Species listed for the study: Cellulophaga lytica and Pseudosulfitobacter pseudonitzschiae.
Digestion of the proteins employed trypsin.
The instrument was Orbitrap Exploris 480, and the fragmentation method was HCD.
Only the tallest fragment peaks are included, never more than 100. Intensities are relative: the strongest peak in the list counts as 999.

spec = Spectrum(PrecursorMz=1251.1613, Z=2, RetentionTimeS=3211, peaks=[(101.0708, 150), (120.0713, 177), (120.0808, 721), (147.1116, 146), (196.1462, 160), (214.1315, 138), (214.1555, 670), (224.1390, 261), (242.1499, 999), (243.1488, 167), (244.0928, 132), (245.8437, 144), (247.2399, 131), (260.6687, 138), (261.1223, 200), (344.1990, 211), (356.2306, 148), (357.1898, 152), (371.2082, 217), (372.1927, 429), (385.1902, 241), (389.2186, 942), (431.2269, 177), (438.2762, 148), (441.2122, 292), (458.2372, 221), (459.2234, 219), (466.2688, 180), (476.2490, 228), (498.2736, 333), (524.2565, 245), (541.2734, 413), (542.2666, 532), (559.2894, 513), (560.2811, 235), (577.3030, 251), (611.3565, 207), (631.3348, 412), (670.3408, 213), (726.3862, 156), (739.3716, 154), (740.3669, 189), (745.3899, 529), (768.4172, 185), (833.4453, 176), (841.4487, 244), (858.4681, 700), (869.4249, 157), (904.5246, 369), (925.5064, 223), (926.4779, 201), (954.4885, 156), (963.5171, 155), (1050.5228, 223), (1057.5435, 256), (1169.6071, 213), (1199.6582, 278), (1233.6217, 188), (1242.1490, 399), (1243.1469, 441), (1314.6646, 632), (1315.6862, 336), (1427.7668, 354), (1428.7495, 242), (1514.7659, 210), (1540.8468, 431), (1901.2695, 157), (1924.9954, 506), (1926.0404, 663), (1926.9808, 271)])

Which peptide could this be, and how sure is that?
* QLFSTPTWLIDNNILNKIENAG (99%)

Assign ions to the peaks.
101.07 = a1 | 120.08 = imm. F | 214.16 = a2 | 224.14 = b2-H2O | 242.15 = b2 | 244.09 = y3-NH3 | 261.12 = y3 | 356.23 = internal LNK | 371.21 = b3-H2O | 372.19 = b3-NH3 | 385.19 = internal PTW | 389.22 = b3 | 458.24 = b4-H2O | 459.22 = b4-NH3 | 476.25 = b4 | 498.27 = internal PTWL | 559.29 = b5-H2O | 560.28 = b5-NH3 | 577.30 = b5 | 611.36 = internal PTWLI | 631.33 = y6 | 726.39 = internal PTWLID | 745.39 = y7 | 841.45 = y8-NH3 | 858.47 = y8 | 954.49 = y17-NH3(2+) | 1057.54 = b9-NH3 | 1169.61 = b20-NH3(2+) | 1199.66 = y11 | 1242.15 = precursor-H2O(2+) | 1314.66 = y12 | 1427.77 = y13 | 1540.85 = y14 | 1925.00 = y17